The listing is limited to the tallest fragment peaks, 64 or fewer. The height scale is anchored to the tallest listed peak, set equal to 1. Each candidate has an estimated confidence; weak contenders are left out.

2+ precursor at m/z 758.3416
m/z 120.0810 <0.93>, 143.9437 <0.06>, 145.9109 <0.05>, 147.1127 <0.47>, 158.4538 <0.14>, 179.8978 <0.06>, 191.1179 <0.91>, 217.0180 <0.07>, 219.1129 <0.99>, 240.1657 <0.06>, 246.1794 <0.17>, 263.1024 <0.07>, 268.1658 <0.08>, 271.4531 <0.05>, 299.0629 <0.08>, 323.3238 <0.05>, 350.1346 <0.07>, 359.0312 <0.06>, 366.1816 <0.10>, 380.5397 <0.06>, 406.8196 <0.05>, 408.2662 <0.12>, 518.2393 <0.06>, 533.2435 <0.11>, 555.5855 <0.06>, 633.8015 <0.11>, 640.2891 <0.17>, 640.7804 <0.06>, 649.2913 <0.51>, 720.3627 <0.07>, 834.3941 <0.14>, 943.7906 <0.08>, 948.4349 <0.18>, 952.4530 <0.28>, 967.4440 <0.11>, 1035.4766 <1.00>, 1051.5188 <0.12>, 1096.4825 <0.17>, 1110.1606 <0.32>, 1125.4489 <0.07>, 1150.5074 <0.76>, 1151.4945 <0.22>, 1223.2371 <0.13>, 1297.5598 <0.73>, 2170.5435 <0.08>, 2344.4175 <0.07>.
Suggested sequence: AFFDSNNDDMLVK [confident]
Mass error: -1.6 ppm
Explained intensity: 72%
Bonds covered: 8 of 12
Source protein: Putative glycosyltransferase WbbK (wbbK, P37751)
Order not shown by the fragments: A1-F2, D8-L11
Annotation:
m/z 120.0810 <0.93> = Imm-F, 143.9437 <0.06> = unassigned, 145.9109 <0.05> = unassigned, 147.1127 <0.47> = y1, 158.4538 <0.14> = unassigned, 179.8978 <0.06> = unassigned, 191.1179 <0.91> = a2, 217.0180 <0.07> = unassigned, 219.1129 <0.99> = b2, 240.1657 <0.06> = unassigned, 246.1794 <0.17> = y2, 263.1024 <0.07> = internal FD, 268.1658 <0.08> = unassigned, 271.4531 <0.05> = unassigned, 299.0629 <0.08> = unassigned, 323.3238 <0.05> = unassigned, 350.1346 <0.07> = internal FDS, 359.0312 <0.06> = unassigned, 366.1816 <0.10> = b3, 380.5397 <0.06> = unassigned, 406.8196 <0.05> = unassigned, 408.2662 <0.12> = unassigned, 518.2393 <0.06> = y9^2+, 533.2435 <0.11> = unassigned, 555.5855 <0.06> = unassigned, 633.8015 <0.11> = unassigned, 640.2891 <0.17> = y11-H2O^2+, 640.7804 <0.06> = y11-NH3^2+, 649.2913 <0.51> = y11^2+, 720.3627 <0.07> = y6, 834.3941 <0.14> = y7, 943.7906 <0.08> = unassigned, 948.4349 <0.18> = y8, 952.4530 <0.28> = unassigned, 967.4440 <0.11> = unassigned, 1035.4766 <1.00> = y9, 1051.5188 <0.12> = unassigned, 1096.4825 <0.17> = unassigned, 1110.1606 <0.32> = unassigned, 1125.4489 <0.07> = unassigned, 1150.5074 <0.76> = y10, 1151.4945 <0.22> = unassigned, 1223.2371 <0.13> = unassigned, 1297.5598 <0.73> = y11, 2170.5435 <0.08> = unassigned, 2344.4175 <0.07> = unassigned.

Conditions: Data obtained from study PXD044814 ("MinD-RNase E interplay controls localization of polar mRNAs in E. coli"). The sample originates from Escherichia coli. Sample conditions: strain: chi1488 (minicell-producing); material: minicells (cell poles); extract: anti-GFP pull-down of MS2-GFP-bound RNA, on-bead tryptic digest. The digestion used trypsin. Analysis was carried out on Q Exactive Plus. The software merged each recognised isotope cluster into one peak at charge 1.